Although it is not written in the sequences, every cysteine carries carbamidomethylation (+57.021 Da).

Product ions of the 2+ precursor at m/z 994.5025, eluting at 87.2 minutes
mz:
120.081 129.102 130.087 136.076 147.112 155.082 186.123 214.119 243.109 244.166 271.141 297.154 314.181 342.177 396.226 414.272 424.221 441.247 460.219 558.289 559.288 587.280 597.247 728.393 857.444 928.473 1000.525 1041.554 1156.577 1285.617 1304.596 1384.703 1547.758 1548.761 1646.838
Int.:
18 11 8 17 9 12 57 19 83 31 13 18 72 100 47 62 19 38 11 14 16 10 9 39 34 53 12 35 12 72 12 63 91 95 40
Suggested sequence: AGNVVYVEDIAEGLENAPK
Confidence: firm, 99%
Mods: none
Elemental formula: C87H138N22O31
Calculated monoisotopic mass: 1986.9898 Da
Bonds covered: 13 of 18
Organism: Solanum lycopersicum
Residues whose order the peaks leave open: A1-N3, G13-L14, E15-A17
Interpreted peaks: {"147.112": "y1", "244.166": "y2", "558.289": "y5", "728.393": "y7", "857.444": "y8", "928.473": "y9", "1041.554": "y10", "1156.577": "y11", "1285.617": "y12", "1384.703": "y13", "1547.758": "y14", "1646.838": "y15", "243.109": "b3", "342.177": "b4", "441.247": "b5", "129.102": "y1-H2O", "130.087": "y1-NH3", "424.221": "b5-NH3", "587.280": "b6-NH3", "314.181": "a4", "186.123": "internal-NV-CO", "214.119": "internal-NV", "271.141": "internal-GNV", "136.076": "immonium Y", "1548.761": "y14 13C"}

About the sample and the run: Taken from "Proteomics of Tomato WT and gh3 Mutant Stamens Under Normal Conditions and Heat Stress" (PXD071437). Sample origin: Solanum lycopersicum. Conditions of this sample: strain: Micro-Tom; material: stamens from 10 mm floral buds. Digestion enzyme: trypsin. The instrument in this experiment was Q Exactive.